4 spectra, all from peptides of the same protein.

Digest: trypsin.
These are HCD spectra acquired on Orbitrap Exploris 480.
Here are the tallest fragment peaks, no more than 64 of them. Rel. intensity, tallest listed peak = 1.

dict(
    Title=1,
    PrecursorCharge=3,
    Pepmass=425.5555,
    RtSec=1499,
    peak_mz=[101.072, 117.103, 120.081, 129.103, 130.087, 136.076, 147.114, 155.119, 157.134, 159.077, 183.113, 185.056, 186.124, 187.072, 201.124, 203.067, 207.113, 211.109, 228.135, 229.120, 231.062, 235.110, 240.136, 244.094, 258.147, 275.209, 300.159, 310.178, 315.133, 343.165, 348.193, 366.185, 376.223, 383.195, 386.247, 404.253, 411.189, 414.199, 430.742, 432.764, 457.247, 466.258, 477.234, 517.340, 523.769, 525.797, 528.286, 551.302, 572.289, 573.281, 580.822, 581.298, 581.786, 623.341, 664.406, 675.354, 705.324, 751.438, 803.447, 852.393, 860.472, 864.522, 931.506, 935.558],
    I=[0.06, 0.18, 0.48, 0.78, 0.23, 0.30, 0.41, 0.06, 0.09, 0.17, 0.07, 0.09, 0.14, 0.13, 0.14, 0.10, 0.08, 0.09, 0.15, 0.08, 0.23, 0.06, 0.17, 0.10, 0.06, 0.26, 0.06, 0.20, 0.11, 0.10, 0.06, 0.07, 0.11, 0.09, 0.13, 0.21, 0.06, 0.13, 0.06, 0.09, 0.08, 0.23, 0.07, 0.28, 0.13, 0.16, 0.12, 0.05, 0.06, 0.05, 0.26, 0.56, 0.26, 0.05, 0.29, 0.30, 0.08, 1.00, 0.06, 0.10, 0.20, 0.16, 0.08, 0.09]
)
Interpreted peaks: y1 +K = 147.114, y2 +Y = 310.178, y3 +F = 457.247, y4 +A = 528.286, y5 +F = 675.354, y6 +K = 803.447, y7 +G = 860.472, y7^2 = 430.742, y8 +A = 931.506, y8^2 = 466.258, y9^2 +D = 523.769, b2 +ID = 229.120, y1-H2O = 129.103, y1-NH3 = 130.087, b2-H2O = 211.109, a2 = 201.124, internal DAG = 244.094, internal FAF = 366.185, F immonium = 120.081, Y immonium = 136.076
Match: IDDAGKFAFYK (prob. 99%)

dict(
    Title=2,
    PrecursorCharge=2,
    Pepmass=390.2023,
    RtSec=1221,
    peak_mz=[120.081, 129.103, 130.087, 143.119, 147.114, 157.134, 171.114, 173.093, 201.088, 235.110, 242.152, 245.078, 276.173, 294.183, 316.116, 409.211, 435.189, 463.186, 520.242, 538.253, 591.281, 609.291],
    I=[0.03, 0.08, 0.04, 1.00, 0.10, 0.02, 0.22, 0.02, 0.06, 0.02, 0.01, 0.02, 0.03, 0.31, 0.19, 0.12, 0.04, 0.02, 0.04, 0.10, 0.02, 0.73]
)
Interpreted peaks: y1 +K = 147.114, y2 +F = 294.183, y3 +D = 409.211, y4 +E = 538.253, y5 +A = 609.291, b2 +GL = 171.114, b3 +A = 242.152, y1-H2O = 129.103, y1-NH3 = 130.087, y2-H2O = 276.173, y4-H2O = 520.242, y5-H2O = 591.281, a2 = 143.119, internal AE-CO = 173.093, internal AE = 201.088, internal ED = 245.078, internal AED = 316.116, internal AEDF = 463.186, F immonium = 120.081
Match: GLAEDFK (prob. 99%)

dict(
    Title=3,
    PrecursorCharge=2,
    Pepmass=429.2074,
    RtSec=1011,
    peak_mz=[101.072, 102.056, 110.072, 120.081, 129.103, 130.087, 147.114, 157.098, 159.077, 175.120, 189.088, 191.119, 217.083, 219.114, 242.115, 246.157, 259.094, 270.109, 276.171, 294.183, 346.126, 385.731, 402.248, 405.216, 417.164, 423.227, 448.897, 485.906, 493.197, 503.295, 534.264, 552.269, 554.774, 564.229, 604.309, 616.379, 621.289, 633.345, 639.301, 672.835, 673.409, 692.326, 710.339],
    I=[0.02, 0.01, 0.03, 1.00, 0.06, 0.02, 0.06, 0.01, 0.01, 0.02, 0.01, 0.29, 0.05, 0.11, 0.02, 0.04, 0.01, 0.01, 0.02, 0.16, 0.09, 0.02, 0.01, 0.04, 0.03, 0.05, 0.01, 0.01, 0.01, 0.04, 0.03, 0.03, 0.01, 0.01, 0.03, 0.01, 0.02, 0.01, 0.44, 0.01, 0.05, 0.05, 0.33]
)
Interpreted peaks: y1 +K = 147.114, y2 +F = 294.183, y3 +E = 423.227, y4 +E = 552.269, y5 +S = 639.301, y6 +A = 710.339, b2 +FA = 219.114, b5 +SEE = 564.229, y1-H2O = 129.103, y1-NH3 = 130.087, y2-H2O = 276.171, y3-H2O = 405.216, y5-H2O = 621.289, y6-H2O = 692.326, a2 = 191.119, internal AS = 159.077, internal SE-CO = 189.088, internal SE = 217.083, internal EE = 259.094, internal SEE = 346.126, internal ASEE = 417.164, internal SEEF = 493.197, E immonium = 102.056, F immonium = 120.081
Match: FASEEFK (prob. 99%)

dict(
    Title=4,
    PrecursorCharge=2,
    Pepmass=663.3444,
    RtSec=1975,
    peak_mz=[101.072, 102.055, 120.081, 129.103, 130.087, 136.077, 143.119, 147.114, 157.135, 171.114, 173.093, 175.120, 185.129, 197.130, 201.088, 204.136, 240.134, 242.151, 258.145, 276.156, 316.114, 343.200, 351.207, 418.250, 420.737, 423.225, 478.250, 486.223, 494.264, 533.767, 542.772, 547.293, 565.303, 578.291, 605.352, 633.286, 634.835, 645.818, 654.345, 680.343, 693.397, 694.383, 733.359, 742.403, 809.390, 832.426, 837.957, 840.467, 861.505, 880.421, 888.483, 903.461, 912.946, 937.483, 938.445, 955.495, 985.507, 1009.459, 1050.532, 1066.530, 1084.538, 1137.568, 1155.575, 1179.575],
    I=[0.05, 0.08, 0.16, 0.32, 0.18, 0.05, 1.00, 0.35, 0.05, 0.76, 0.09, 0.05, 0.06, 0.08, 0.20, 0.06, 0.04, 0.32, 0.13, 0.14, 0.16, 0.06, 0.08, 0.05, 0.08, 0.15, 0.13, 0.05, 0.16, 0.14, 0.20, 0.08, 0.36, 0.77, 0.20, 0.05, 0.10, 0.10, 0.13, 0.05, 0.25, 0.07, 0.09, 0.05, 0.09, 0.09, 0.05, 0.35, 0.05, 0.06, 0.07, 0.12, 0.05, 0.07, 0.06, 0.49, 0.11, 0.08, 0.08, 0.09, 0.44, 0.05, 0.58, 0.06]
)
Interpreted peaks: y1 +K = 147.114, y2 +E = 276.156, y3 +F = 423.225, y4 +A = 494.264, y5 +A = 565.303, y6 +K = 693.397, y7 +F = 840.467, y7^2 = 420.737, y8 +D = 955.495, y8^2 = 478.250, y9 +E = 1084.538, y9^2 = 542.772, y10 +A = 1155.575, y10^2 = 578.291, y11^2 +L = 634.835, b2 +GL = 171.114, b3 +A = 242.151, b5 +ED = 486.223, b6 +F = 633.286, b8 +KA = 832.426, b9 +A = 903.461, b10 +F = 1050.532, b11 +E = 1179.575, y1-H2O = 129.103, y1-NH3 = 130.087, y2-H2O = 258.145, y5-H2O = 547.293, y8-H2O = 937.483, y9-H2O = 1066.530, y9-H2O^2 = 533.767, y10-H2O = 1137.568, a2 = 143.119, prec-H2O^2 = 654.345, internal LA-CO = 157.135, internal AE-CO = 173.093, internal LA = 185.129, internal AE = 201.088, internal AED = 316.114, internal FKAA = 418.250, E immonium = 102.055, F immonium = 120.081
Match: GLAEDFKAAFEK (prob. 99%)

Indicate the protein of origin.
Branched-chain amino acid ABC transporter substrate-binding protein (C3Y92_15025, A0A4P6HST2, Solidesulfovibrio carbinolicus).

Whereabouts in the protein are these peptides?
FASEEFK (157-163), GLAEDFK (180-186), GLAEDFKAAFEK (180-191), IDDAGKFAFYK (374-384).

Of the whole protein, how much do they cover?
8% of the sequence (30 out of 388 residues).